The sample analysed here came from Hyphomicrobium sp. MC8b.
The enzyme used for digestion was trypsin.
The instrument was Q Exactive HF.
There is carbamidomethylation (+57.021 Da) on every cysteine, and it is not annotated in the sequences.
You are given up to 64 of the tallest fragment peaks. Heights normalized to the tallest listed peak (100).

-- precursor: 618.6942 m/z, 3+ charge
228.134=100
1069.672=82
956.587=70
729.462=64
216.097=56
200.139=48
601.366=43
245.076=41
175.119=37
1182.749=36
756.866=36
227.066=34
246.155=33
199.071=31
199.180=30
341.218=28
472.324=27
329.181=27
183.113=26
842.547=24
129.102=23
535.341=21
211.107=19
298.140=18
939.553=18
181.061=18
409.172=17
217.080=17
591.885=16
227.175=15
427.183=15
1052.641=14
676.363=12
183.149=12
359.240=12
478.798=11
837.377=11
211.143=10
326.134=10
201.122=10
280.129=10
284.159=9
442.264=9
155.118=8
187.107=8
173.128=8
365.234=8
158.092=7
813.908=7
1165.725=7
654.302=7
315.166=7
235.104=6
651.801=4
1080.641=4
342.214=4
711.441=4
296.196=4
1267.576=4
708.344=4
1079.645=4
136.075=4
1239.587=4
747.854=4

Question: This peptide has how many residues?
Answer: Peptide length = 16 residues.

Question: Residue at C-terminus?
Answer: Arginine (R)

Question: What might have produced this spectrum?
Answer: EDVTNIILNIKEIALR, 0.99

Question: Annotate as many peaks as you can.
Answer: 175.12: y1 +R, 359.24: y3 +AL, 472.32: y4 +I, 601.37: y5 +E, 729.46: y6 +K, 365.23: y6++, 842.55: y7 +I, 956.59: y8 +N, 478.80: y8++, 1069.67: y9 +L, 535.34: y9++, 1182.75: y10 +I, 591.89: y10++, 245.08: b2 +ED, 158.09: y1-NH3, 342.21: y3-NH3, 939.55: y8-NH3, 1052.64: y9-NH3, 1165.73: y10-NH3, 227.07: b2-H2O, 326.13: b3-H2O, 427.18: b4-H2O, 654.30: b6-H2O, 217.08: a2, 173.13: internal VT-CO, 183.11: internal VT-H2O, 199.18: internal II-CO, 200.14: internal NI-CO, 201.12: internal VT, 216.10: internal TN, 227.18: internal II, 228.13: internal NI, 315.17: internal VTN, 329.18: internal TNI, 341.22: internal NII, 442.26: internal TNII

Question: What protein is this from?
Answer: DNA-directed RNA polymerase subunit alpha (rpoA, A0A1I7NCP4, Hyphomicrobium facile), residues 81 to 96 (not unique: other genes encoding it, 1).

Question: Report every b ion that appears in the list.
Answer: b2.